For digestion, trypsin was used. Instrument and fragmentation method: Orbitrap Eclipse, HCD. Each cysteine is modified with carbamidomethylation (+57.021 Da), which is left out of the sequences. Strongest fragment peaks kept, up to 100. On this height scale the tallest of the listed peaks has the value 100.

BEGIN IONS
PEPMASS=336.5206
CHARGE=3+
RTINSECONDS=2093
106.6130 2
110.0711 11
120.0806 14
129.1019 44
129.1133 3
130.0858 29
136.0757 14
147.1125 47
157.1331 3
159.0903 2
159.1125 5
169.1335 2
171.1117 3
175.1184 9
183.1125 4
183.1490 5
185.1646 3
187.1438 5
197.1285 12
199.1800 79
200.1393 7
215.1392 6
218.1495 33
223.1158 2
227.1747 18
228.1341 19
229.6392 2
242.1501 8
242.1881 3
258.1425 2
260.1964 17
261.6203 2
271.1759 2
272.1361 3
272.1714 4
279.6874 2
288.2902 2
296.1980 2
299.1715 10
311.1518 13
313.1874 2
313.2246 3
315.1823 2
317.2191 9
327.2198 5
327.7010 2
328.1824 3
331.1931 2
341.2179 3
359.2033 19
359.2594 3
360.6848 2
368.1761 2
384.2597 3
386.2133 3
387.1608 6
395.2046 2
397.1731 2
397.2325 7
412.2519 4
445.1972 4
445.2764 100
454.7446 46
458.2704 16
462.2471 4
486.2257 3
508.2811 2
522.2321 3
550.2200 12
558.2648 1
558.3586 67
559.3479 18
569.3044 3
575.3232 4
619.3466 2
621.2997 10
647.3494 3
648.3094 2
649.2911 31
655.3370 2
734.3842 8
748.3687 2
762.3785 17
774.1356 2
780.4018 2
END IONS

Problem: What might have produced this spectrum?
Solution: {"VDRDYVLK": "99%"}

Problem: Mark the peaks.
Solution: y_1 +K = 147.1125, y_2 +L = 260.1964, y_3 +V = 359.2594, y_6(2+) +RDY = 397.2325, y_7(2+) +D = 454.7446, b_4 = 486.2257, b_5 +Y = 649.2911, b_6 +V = 748.3687, y_1-H2O = 129.1019, y_1-NH3 = 130.0858, y_2-H2O = 242.1881, y_5-H2O = 619.3466, a_5 = 621.2997, int(DRD) = 387.1608, imm(R) = 129.1133, imm(Y) = 136.0757

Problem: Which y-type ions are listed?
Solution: y1, y2, y3, y6 and y7.

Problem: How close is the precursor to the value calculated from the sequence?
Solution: Expected m/z 336.5222; deviation -4.7 ppm.